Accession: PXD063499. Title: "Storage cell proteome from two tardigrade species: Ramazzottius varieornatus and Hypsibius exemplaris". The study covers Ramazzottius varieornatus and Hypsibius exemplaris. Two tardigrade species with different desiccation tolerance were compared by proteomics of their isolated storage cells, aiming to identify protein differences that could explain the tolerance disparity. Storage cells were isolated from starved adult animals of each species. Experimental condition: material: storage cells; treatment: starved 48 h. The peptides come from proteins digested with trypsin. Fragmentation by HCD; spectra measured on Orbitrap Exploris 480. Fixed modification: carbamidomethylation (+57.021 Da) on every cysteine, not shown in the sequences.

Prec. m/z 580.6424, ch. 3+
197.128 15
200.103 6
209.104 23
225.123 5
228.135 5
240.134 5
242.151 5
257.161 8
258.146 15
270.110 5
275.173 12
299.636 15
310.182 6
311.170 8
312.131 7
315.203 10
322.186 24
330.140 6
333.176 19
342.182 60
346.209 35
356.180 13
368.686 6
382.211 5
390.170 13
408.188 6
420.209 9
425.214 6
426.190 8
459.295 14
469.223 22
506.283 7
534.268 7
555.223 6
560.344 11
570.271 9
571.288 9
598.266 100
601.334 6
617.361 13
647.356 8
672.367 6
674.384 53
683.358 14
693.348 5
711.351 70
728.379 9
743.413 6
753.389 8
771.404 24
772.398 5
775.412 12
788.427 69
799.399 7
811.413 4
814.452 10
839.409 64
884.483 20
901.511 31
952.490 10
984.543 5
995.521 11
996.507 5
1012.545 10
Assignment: AHIM(+15.99)EIQLNGGTIAQK (99%)
Calculated monoisotopic mass: 1738.9036 Da | Explained intensity: 74% | Precursor neutral mass: 1738.905 Da | Residues whose order the peaks leave open: A1-H2, Q15-K16
Fragment assignments: [(275.173, "y2"), (346.209, "y3"), (459.295, "y4"), (560.344, "y5"), (617.361, "y6"), (674.384, "y7"), (788.427, "y8"), (901.511, "y9"), (209.104, "b2"), (322.186, "b3"), (469.223, "b4"), (598.266, "b5"), (299.636, "b5++"), (711.351, "b6"), (356.180, "b6++"), (839.409, "b7"), (420.209, "b7++"), (952.490, "b8"), (257.161, "y2-H2O"), (258.146, "y2-NH3"), (771.404, "y8-NH3"), (884.483, "y9-NH3"), (1012.545, "y10-NH3"), (506.283, "y10-H2O++"), (534.268, "b5-CH4SO"), (647.356, "b6-CH4SO"), (775.412, "b7-CH4SO"), (570.271, "a5"), (683.358, "a6"), (811.413, "a7"), (200.103, "int. AQ"), (228.135, "int. LN"), (242.151, "int. IQ"), (330.140, "int. NGGT"), (390.170, "int. IM(+15.99)E")]